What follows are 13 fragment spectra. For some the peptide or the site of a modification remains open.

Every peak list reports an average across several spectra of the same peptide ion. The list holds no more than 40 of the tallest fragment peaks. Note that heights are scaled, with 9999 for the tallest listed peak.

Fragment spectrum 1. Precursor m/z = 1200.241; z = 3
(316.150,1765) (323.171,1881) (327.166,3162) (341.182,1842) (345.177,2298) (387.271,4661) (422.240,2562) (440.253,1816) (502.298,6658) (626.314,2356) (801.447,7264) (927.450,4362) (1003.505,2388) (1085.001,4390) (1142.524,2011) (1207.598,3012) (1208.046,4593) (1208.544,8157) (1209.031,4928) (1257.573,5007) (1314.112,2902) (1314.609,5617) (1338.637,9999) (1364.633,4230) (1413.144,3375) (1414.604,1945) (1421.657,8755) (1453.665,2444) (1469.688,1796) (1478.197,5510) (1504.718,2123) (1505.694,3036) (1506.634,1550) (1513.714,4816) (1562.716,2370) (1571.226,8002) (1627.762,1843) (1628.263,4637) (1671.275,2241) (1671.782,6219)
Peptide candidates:
1) GTVSLDALNTLVMDEADRMLDMGFSDAIDDVIR, 0.99
Elemental formula: C151H248N40O55S3; Calculated monoisotopic mass: 3597.7001 Da; Taxon: Escherichia coli
Peak identities:
(316.150,1765) [int SLD] (323.171,1881) [n/a] (327.166,3162) [b4-H2O+] (341.182,1842) [n/a] (345.177,2298) [b4+] (387.271,4661) [y3+] (422.240,2562) [n/a] (440.253,1816) [b5-H2O+] (502.298,6658) [y4+] (626.314,2356) [b7-H2O+] (801.447,7264) [y7+] (927.450,4362) [y16++] (1003.505,2388) [y9+] (1085.001,4390) [y19++] (1142.524,2011) [y20++] (1207.598,3012) [y11+] (1208.046,4593) [y21++] (1208.544,8157) [y21++ M+1] (1209.031,4928) [y21++ M+2] (1257.573,5007) [y22++] (1314.112,2902) [y23++] (1314.609,5617) [y23++ M+1] (1338.637,9999) [y12+] (1364.633,4230) [y24++] (1413.144,3375) [y25-NH3++] (1414.604,1945) [n/a] (1421.657,8755) [y25++] (1453.665,2444) [y13+] (1469.688,1796) [y26-NH3++] (1478.197,5510) [y26++] (1504.718,2123) [y27-H2O++] (1505.694,3036) [n/a] (1506.634,1550) [n/a] (1513.714,4816) [y27++] (1562.716,2370) [y28-NH3++] (1571.226,8002) [y28++] (1627.762,1843) [y29++] (1628.263,4637) [y29++ M+1] (1671.275,2241) [y30++] (1671.782,6219) [y30++ M+1]

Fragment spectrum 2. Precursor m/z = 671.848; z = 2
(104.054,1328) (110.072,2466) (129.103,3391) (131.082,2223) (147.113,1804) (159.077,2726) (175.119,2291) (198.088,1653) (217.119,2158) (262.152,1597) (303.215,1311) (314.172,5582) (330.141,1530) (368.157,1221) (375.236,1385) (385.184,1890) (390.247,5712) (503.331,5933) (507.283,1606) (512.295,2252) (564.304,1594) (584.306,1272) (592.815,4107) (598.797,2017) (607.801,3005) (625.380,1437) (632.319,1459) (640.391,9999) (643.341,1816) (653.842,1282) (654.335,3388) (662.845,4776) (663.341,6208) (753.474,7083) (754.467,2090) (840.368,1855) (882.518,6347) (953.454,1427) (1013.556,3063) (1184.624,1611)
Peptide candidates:
1) GTGNMELHLSRK, 0.99
Elemental formula: C55H95N19O18S; Calculated monoisotopic mass: 1341.6823 Da; Taxon: Escherichia coli
Peak identities:
(104.054,1328) [immonium M] (110.072,2466) [immonium H] (129.103,3391) [y1-H2O+] (131.082,2223) [a2+] (147.113,1804) [y1+] (159.077,2726) [b2+] (175.119,2291) [n/a] (198.088,1653) [b3-H2O+] (217.119,2158) [n/a] (262.152,1597) [n/a] (303.215,1311) [y2+] (314.172,5582) [n/a] (330.141,1530) [b4+] (368.157,1221) [n/a] (375.236,1385) [n/a] (385.184,1890) [n/a] (390.247,5712) [y3+] (503.331,5933) [y4+] (507.283,1606) [y8++] (512.295,2252) [n/a] (564.304,1594) [y9++] (584.306,1272) [y10-NH3++] (592.815,4107) [y10++] (598.797,2017) [b11++] (607.801,3005) [n/a] (625.380,1437) [n/a] (632.319,1459) [n/a] (640.391,9999) [y5+] (643.341,1816) [y11++] (653.842,1282) [n/a] (654.335,3388) [n/a] (662.845,4776) [prec-H2O++] (663.341,6208) [prec-NH3++] (753.474,7083) [y6+] (754.467,2090) [y6+ M+1] (840.368,1855) [b8+] (882.518,6347) [y7+] (953.454,1427) [b9+] (1013.556,3063) [y8+] (1184.624,1611) [y10+]

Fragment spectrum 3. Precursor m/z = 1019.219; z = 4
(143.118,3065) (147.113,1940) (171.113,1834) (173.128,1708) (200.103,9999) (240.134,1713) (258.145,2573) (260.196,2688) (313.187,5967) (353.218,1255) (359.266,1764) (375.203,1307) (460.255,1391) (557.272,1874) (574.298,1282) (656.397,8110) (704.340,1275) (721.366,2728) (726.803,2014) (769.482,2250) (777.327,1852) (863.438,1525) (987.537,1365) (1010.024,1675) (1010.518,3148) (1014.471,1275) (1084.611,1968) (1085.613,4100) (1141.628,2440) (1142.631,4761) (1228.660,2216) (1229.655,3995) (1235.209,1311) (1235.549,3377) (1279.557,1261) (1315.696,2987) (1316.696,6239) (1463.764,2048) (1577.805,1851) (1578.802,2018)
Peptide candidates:
1) GISITTSVM(ox)QFPYHDC(cam)LVNLLDTPGHEDFSEDTYR, 0.60
Peak identities:
(143.118,3065) [a2+] (147.113,1940) [n/a] (171.113,1834) [b2+] (173.128,1708) [n/a] (200.103,9999) [n/a] (240.134,1713) [b3-H2O+] (258.145,2573) [b3+] (260.196,2688) [n/a] (313.187,5967) [n/a] (353.218,1255) [b4-H2O+] (359.266,1764) [n/a] (375.203,1307) [n/a] (460.255,1391) [n/a] (557.272,1874) [n/a] (574.298,1282) [n/a] (656.397,8110) [n/a] (704.340,1275) [n/a] (721.366,2728) [n/a] (726.803,2014) [y12++] (769.482,2250) [n/a] (777.327,1852) [y13++] (863.438,1525) [n/a] (987.537,1365) [n/a] (1010.024,1675) [n/a] (1010.518,3148) [n/a] (1014.471,1275) [n/a] (1084.611,1968) [n/a] (1085.613,4100) [n/a] (1141.628,2440) [n/a] (1142.631,4761) [n/a] (1228.660,2216) [n/a] (1229.655,3995) [n/a] (1235.209,1311) [y31+++] (1235.549,3377) [y31+++ M+1] (1279.557,1261) [n/a] (1315.696,2987) [n/a] (1316.696,6239) [n/a] (1463.764,2048) [n/a] (1577.805,1851) [n/a] (1578.802,2018) [n/a]

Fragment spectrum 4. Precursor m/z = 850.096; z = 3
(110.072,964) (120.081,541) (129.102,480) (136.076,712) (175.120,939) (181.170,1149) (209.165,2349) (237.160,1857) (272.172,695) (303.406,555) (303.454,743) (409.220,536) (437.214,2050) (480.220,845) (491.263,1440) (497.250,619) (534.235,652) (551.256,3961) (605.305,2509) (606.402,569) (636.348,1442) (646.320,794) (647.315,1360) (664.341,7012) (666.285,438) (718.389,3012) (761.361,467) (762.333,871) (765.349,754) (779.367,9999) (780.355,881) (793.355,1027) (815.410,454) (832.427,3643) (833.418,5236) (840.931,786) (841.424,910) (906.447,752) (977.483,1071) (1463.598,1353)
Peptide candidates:
1) (ac)-GKIIGIDLGTTNSC(cam)VAIM(ox)DGTTPR, 0.85
Elemental formula: C106H182N30O38S2; Calculated monoisotopic mass: 2547.2673 Da; Taxon: Escherichia coli
Peak identities:
(110.072,964) [n/a] (120.081,541) [n/a] (129.102,480) [n/a] (136.076,712) [n/a] (175.120,939) [y1+] (181.170,1149) [n/a] (209.165,2349) [n/a] (237.160,1857) [n/a] (272.172,695) [y2+] (303.406,555) [n/a] (303.454,743) [n/a] (409.220,536) [n/a] (437.214,2050) [n/a] (480.220,845) [n/a] (491.263,1440) [n/a] (497.250,619) [n/a] (534.235,652) [n/a] (551.256,3961) [n/a] (605.305,2509) [n/a] (606.402,569) [b6-H2O+] (636.348,1442) [n/a] (646.320,794) [y6+] (647.315,1360) [n/a] (664.341,7012) [n/a] (666.285,438) [n/a] (718.389,3012) [n/a] (761.361,467) [n/a] (762.333,871) [n/a] (765.349,754) [n/a] (779.367,9999) [n/a] (780.355,881) [n/a] (793.355,1027) [y7+] (815.410,454) [n/a] (832.427,3643) [n/a] (833.418,5236) [n/a] (840.931,786) [n/a] (841.424,910) [n/a] (906.447,752) [y8+] (977.483,1071) [y9+] (1463.598,1353) [n/a]

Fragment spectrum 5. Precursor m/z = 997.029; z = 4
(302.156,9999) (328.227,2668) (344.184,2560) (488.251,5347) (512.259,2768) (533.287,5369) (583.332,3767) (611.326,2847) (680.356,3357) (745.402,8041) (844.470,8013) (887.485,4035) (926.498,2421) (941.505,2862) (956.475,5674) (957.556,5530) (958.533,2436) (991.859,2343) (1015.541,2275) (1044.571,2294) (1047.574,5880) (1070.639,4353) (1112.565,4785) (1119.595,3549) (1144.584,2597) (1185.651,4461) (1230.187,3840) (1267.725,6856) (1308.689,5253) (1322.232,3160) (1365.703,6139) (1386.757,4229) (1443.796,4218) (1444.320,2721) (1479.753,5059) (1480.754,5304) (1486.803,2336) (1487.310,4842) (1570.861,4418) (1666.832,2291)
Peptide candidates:
1) GLMLN(deam)VTDPASIESVLEKIRAEFGEVDILVNNAGITR, 0.90
Elemental formula: C174H290N46O58S; Calculated monoisotopic mass: 3984.0878 Da; Taxon: Escherichia coli
Peak identities:
(302.156,9999) [b3+] (328.227,2668) [n/a] (344.184,2560) [n/a] (488.251,5347) [n/a] (512.259,2768) [b5-H2O+] (533.287,5369) [n/a] (583.332,3767) [n/a] (611.326,2847) [b6-H2O+] (680.356,3357) [n/a] (745.402,8041) [y7+] (844.470,8013) [y8+] (887.485,4035) [n/a] (926.498,2421) [n/a] (941.505,2862) [n/a] (956.475,5674) [n/a] (957.556,5530) [y9+] (958.533,2436) [n/a] (991.859,2343) [n/a] (1015.541,2275) [n/a] (1044.571,2294) [n/a] (1047.574,5880) [y29+++] (1070.639,4353) [y10+] (1112.565,4785) [n/a] (1119.595,3549) [y31+++] (1144.584,2597) [n/a] (1185.651,4461) [y11+] (1230.187,3840) [n/a] (1267.725,6856) [y12-NH3+] (1308.689,5253) [n/a] (1322.232,3160) [y24++] (1365.703,6139) [n/a] (1386.757,4229) [y25++] (1443.796,4218) [n/a] (1444.320,2721) [n/a] (1479.753,5059) [n/a] (1480.754,5304) [n/a] (1486.803,2336) [y27++] (1487.310,4842) [y27++ M+1] (1570.861,4418) [y29++] (1666.832,2291) [n/a]

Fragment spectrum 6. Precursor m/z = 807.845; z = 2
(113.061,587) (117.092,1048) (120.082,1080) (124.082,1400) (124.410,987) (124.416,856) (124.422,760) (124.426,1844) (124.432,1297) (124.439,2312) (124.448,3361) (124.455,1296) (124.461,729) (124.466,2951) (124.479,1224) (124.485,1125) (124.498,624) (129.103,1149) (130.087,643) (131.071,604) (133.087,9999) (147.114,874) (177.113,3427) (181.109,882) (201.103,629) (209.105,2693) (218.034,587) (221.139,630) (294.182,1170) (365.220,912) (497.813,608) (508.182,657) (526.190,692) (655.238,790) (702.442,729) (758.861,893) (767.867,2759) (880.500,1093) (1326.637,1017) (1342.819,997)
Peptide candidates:
1) H(ph)ASDDEPFSALAFK, 0.90
Elemental formula: C69H100N17O26P; Calculated monoisotopic mass: 1613.6763 Da; Taxon: Escherichia coli
Peak identities:
(113.061,587) [n/a] (117.092,1048) [n/a] (120.082,1080) [immonium F] (124.082,1400) [n/a] (124.410,987) [n/a] (124.416,856) [n/a] (124.422,760) [n/a] (124.426,1844) [n/a] (124.432,1297) [n/a] (124.439,2312) [n/a] (124.448,3361) [n/a] (124.455,1296) [n/a] (124.461,729) [n/a] (124.466,2951) [n/a] (124.479,1224) [n/a] (124.485,1125) [n/a] (124.498,624) [n/a] (129.103,1149) [y1-H2O+] (130.087,643) [y1-NH3+] (131.071,604) [n/a] (133.087,9999) [n/a] (147.114,874) [y1+] (177.113,3427) [n/a] (181.109,882) [n/a] (201.103,629) [n/a] (209.105,2693) [n/a] (218.034,587) [n/a] (221.139,630) [n/a] (294.182,1170) [y2+] (365.220,912) [y3+] (497.813,608) [n/a] (508.182,657) [n/a] (526.190,692) [n/a] (655.238,790) [n/a] (702.442,729) [n/a] (758.861,893) [prec-H3PO4++] (767.867,2759) [n/a] (880.500,1093) [y8+] (1326.637,1017) [y12+] (1342.819,997) [n/a]

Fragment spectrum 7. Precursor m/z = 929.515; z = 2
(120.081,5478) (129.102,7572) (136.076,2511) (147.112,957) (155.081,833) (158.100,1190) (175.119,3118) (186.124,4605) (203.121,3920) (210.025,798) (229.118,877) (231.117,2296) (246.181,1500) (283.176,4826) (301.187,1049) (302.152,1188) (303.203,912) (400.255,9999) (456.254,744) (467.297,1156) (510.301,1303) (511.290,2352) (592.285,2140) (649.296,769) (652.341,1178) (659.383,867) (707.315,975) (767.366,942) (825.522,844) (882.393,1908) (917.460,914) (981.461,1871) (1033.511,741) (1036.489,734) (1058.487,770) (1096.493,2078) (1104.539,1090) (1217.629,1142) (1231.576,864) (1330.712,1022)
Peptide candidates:
1) GKGNVEYWVALIQPGKV, 0.99
Elemental formula: C87H136N22O23; Calculated monoisotopic mass: 1857.0149 Da; Taxon: Escherichia coli
Peak identities:
(120.081,5478) [n/a] (129.102,7572) [n/a] (136.076,2511) [immonium Y] (147.112,957) [n/a] (155.081,833) [n/a] (158.100,1190) [n/a] (175.119,3118) [n/a] (186.124,4605) [b2+] (203.121,3920) [n/a] (210.025,798) [n/a] (229.118,877) [n/a] (231.117,2296) [n/a] (246.181,1500) [y2+] (283.176,4826) [int PGK] (301.187,1049) [n/a] (302.152,1188) [n/a] (303.203,912) [y3+] (400.255,9999) [y4+] (456.254,744) [b5+] (467.297,1156) [n/a] (510.301,1303) [n/a] (511.290,2352) [y5-NH3+] (592.285,2140) [n/a] (649.296,769) [n/a] (652.341,1178) [n/a] (659.383,867) [n/a] (707.315,975) [n/a] (767.366,942) [n/a] (825.522,844) [y8+] (882.393,1908) [n/a] (917.460,914) [n/a] (981.461,1871) [n/a] (1033.511,741) [b9+] (1036.489,734) [n/a] (1058.487,770) [n/a] (1096.493,2078) [n/a] (1104.539,1090) [b10+] (1217.629,1142) [b11+] (1231.576,864) [n/a] (1330.712,1022) [b12+]

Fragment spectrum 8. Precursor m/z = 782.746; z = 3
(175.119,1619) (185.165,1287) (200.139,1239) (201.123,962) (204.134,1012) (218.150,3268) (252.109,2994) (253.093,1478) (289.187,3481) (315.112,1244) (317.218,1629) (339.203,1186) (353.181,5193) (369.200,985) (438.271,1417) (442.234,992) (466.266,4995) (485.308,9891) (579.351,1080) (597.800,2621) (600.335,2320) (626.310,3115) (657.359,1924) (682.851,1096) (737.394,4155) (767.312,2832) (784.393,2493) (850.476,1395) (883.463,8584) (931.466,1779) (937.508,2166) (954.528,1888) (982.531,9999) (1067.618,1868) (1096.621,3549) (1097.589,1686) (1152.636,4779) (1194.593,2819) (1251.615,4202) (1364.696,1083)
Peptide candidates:
1) GNDDRLLVVIGPC(cam)SIHDPVAAK, 0.99
Elemental formula: C101H168N30O32S; Calculated monoisotopic mass: 2345.2162 Da; Taxon: Escherichia coli
Peak identities:
(175.119,1619) [n/a] (185.165,1287) [n/a] (200.139,1239) [y2-H2O+] (201.123,962) [y2-NH3+] (204.134,1012) [n/a] (218.150,3268) [y2+] (252.109,2994) [n/a] (253.093,1478) [int HD] (289.187,3481) [y3+] (315.112,1244) [int GPC(cam)] (317.218,1629) [n/a] (339.203,1186) [int PVAA] (353.181,5193) [n/a] (369.200,985) [y7++] (438.271,1417) [n/a] (442.234,992) [b8++] (466.266,4995) [n/a] (485.308,9891) [y5+] (579.351,1080) [n/a] (597.800,2621) [y11++] (600.335,2320) [y6+] (626.310,3115) [y12++] (657.359,1924) [n/a] (682.851,1096) [y13++] (737.394,4155) [y7+] (767.312,2832) [n/a] (784.393,2493) [b7+] (850.476,1395) [y8+] (883.463,8584) [b8+] (931.466,1779) [b17++] (937.508,2166) [y9+] (954.528,1888) [a9+] (982.531,9999) [b9+] (1067.618,1868) [n/a] (1096.621,3549) [n/a] (1097.589,1686) [n/a] (1152.636,4779) [b11+] (1194.593,2819) [y11+] (1251.615,4202) [y12+] (1364.696,1083) [y13+]

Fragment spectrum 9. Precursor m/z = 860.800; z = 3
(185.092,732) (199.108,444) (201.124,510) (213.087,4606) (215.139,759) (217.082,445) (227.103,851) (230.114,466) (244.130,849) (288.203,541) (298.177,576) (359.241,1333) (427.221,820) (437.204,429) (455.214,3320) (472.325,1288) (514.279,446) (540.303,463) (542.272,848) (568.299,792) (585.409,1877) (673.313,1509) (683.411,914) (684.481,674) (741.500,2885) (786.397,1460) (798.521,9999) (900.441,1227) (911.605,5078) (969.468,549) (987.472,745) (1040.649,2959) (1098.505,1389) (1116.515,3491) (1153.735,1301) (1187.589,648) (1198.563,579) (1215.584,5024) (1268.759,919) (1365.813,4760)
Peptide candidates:
1) GLYAHMLNSEVPDLELGGVLIALR, 0.99
Elemental formula: C116H190N30O34S; Calculated monoisotopic mass: 2579.3781 Da
Peak identities:
(185.092,732) [int PD-CO] (199.108,444) [n/a] (201.124,510) [n/a] (213.087,4606) [int PD] (215.139,759) [n/a] (217.082,445) [int SE] (227.103,851) [n/a] (230.114,466) [n/a] (244.130,849) [n/a] (288.203,541) [y2+] (298.177,576) [n/a] (359.241,1333) [y3+] (427.221,820) [n/a] (437.204,429) [n/a] (455.214,3320) [int PDLE] (472.325,1288) [y4+] (514.279,446) [a5+] (540.303,463) [n/a] (542.272,848) [b5+] (568.299,792) [int PDLEL] (585.409,1877) [y5+] (673.313,1509) [b6+] (683.411,914) [y13++] (684.481,674) [y6+] (741.500,2885) [y7+] (786.397,1460) [b7+] (798.521,9999) [y8+] (900.441,1227) [b8+] (911.605,5078) [y9+] (969.468,549) [b9-H2O+] (987.472,745) [b9+] (1040.649,2959) [y10+] (1098.505,1389) [b10-H2O+] (1116.515,3491) [b10+] (1153.735,1301) [y11+] (1187.589,648) [a11+] (1198.563,579) [b11-NH3+] (1215.584,5024) [b11+] (1268.759,919) [y12+] (1365.813,4760) [y13+]

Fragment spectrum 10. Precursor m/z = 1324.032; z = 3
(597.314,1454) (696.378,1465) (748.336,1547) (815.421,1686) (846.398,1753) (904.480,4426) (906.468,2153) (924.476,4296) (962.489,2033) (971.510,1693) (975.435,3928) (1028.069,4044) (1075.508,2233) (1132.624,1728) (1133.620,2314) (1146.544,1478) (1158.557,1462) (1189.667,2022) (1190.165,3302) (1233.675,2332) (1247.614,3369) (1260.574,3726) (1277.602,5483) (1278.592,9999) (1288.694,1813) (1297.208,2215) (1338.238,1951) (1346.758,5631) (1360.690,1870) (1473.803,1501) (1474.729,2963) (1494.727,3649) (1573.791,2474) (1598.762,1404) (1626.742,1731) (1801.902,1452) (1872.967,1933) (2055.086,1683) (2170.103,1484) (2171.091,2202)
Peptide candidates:
1) GKQPGEVEVPVIGGHSGVTILPLLSQVPGVSFTEQEVAD, 0.60
Peak identities:
(597.314,1454) [b6+] (696.378,1465) [b7+] (748.336,1547) [n/a] (815.421,1686) [n/a] (846.398,1753) [n/a] (904.480,4426) [n/a] (906.468,2153) [b9-H2O+] (924.476,4296) [b9+] (962.489,2033) [b20-H2O++] (971.510,1693) [b20++] (975.435,3928) [n/a] (1028.069,4044) [b21++] (1075.508,2233) [n/a] (1132.624,1728) [n/a] (1133.620,2314) [n/a] (1146.544,1478) [n/a] (1158.557,1462) [n/a] (1189.667,2022) [b24++] (1190.165,3302) [b24++ M+1] (1233.675,2332) [b12+] (1247.614,3369) [n/a] (1260.574,3726) [y12-H2O+] (1277.602,5483) [n/a] (1278.592,9999) [y12+] (1288.694,1813) [b26-NH3++] (1297.208,2215) [b26++] (1338.238,1951) [b27-NH3++] (1346.758,5631) [b27++] (1360.690,1870) [y27-NH3++] (1473.803,1501) [n/a] (1474.729,2963) [n/a] (1494.727,3649) [n/a] (1573.791,2474) [n/a] (1598.762,1404) [n/a] (1626.742,1731) [n/a] (1801.902,1452) [y17-NH3+] (1872.967,1933) [n/a] (2055.086,1683) [b21+] (2170.103,1484) [n/a] (2171.091,2202) [n/a]

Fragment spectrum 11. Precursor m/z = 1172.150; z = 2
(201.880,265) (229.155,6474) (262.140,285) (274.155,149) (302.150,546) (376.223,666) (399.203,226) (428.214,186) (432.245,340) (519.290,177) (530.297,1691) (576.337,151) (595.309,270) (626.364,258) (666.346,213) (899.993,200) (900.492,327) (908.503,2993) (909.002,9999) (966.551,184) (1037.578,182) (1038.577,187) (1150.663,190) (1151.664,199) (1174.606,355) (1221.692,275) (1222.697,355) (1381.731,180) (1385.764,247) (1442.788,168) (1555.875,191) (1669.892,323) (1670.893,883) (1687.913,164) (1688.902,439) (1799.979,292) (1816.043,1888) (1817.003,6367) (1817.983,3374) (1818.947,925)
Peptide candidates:
1) GLEVKRIIN(deam)EPTAAALAYGLDK, 0.60
Peak identities:
(201.880,265) [n/a] (229.155,6474) [n/a] (262.140,285) [y2+] (274.155,149) [n/a] (302.150,546) [n/a] (376.223,666) [n/a] (399.203,226) [n/a] (428.214,186) [n/a] (432.245,340) [y4+] (519.290,177) [n/a] (530.297,1691) [n/a] (576.337,151) [n/a] (595.309,270) [y5+] (626.364,258) [n/a] (666.346,213) [y6+] (899.993,200) [y17-H2O++] (900.492,327) [y17-H2O++ M+1] (908.503,2993) [n/a] (909.002,9999) [y17++] (966.551,184) [n/a] (1037.578,182) [n/a] (1038.577,187) [n/a] (1150.663,190) [n/a] (1151.664,199) [n/a] (1174.606,355) [n/a] (1221.692,275) [n/a] (1222.697,355) [n/a] (1381.731,180) [n/a] (1385.764,247) [n/a] (1442.788,168) [n/a] (1555.875,191) [n/a] (1669.892,323) [n/a] (1670.893,883) [n/a] (1687.913,164) [n/a] (1688.902,439) [n/a] (1799.979,292) [n/a] (1816.043,1888) [n/a] (1817.003,6367) [n/a] (1817.983,3374) [n/a] (1818.947,925) [n/a]

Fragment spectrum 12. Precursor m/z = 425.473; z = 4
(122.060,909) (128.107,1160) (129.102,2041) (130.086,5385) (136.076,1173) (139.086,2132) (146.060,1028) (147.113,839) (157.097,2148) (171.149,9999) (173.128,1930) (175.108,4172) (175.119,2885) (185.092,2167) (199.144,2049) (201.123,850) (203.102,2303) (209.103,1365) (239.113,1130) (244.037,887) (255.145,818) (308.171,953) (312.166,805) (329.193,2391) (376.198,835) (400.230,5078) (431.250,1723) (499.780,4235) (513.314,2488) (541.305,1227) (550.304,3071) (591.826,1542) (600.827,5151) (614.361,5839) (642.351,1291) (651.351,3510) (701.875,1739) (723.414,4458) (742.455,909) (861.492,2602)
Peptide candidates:
1) H(ph)VVTTTTHKTLAGPR, 0.99
Elemental formula: C70H120N23O24P; Calculated monoisotopic mass: 1697.8614 Da; Taxon: Escherichia coli
Peak identities:
(122.060,909) [n/a] (128.107,1160) [n/a] (129.102,2041) [n/a] (130.086,5385) [n/a] (136.076,1173) [n/a] (139.086,2132) [n/a] (146.060,1028) [n/a] (147.113,839) [n/a] (157.097,2148) [n/a] (171.149,9999) [n/a] (173.128,1930) [n/a] (175.108,4172) [n/a] (175.119,2885) [y1+] (185.092,2167) [n/a] (199.144,2049) [n/a] (201.123,850) [n/a] (203.102,2303) [n/a] (209.103,1365) [n/a] (239.113,1130) [n/a] (244.037,887) [n/a] (255.145,818) [y2-NH3+] (308.171,953) [n/a] (312.166,805) [y3-NH3+] (329.193,2391) [y3+] (376.198,835) [n/a] (400.230,5078) [y4+] (431.250,1723) [n/a] (499.780,4235) [n/a] (513.314,2488) [y5+] (541.305,1227) [y10++] (550.304,3071) [n/a] (591.826,1542) [y11++] (600.827,5151) [n/a] (614.361,5839) [y6+] (642.351,1291) [y12++] (651.351,3510) [n/a] (701.875,1739) [n/a] (723.414,4458) [n/a] (742.455,909) [y7+] (861.492,2602) [n/a]

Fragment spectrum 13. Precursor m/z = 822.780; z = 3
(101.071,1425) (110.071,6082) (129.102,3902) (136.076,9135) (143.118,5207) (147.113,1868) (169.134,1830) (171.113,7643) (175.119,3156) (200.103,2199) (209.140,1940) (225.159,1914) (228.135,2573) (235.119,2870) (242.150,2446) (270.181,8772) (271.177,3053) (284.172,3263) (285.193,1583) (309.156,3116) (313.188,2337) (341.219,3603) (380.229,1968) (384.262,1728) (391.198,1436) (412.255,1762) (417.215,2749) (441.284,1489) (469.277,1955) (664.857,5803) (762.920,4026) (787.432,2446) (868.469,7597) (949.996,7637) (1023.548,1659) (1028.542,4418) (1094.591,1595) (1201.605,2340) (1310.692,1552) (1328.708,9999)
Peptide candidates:
1) GLVAAGVYPNPVPHAHVVTTTTHK, 0.99
Elemental formula: C112H176N32O31; Calculated monoisotopic mass: 2465.3179 Da; Taxon: Escherichia coli
Peak identities:
(101.071,1425) [n/a] (110.071,6082) [immonium H] (129.102,3902) [y1-H2O+] (136.076,9135) [immonium Y] (143.118,5207) [a2+] (147.113,1868) [y1+] (169.134,1830) [n/a] (171.113,7643) [b2+] (175.119,3156) [n/a] (200.103,2199) [int AAG] (209.140,1940) [n/a] (225.159,1914) [n/a] (228.135,2573) [int AGV] (235.119,2870) [int PH] (242.150,2446) [int VAA] (270.181,8772) [b3+] (271.177,3053) [n/a] (284.172,3263) [y2+] (285.193,1583) [n/a] (309.156,3116) [int PNP] (313.188,2337) [n/a] (341.219,3603) [b4+] (380.229,1968) [n/a] (384.262,1728) [a5+] (391.198,1436) [int AGVY] (412.255,1762) [b5+] (417.215,2749) [int GVYP] (441.284,1489) [a6+] (469.277,1955) [b6+] (664.857,5803) [y12++] (762.920,4026) [y14++] (787.432,2446) [y7+] (868.469,7597) [y16++] (949.996,7637) [y17++] (1023.548,1659) [n/a] (1028.542,4418) [n/a] (1094.591,1595) [y10+] (1201.605,2340) [n/a] (1310.692,1552) [y12-H2O+] (1328.708,9999) [y12+]

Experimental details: In terms of species, the sample is from Escherichia coli. Ion dissociation was performed by HCD.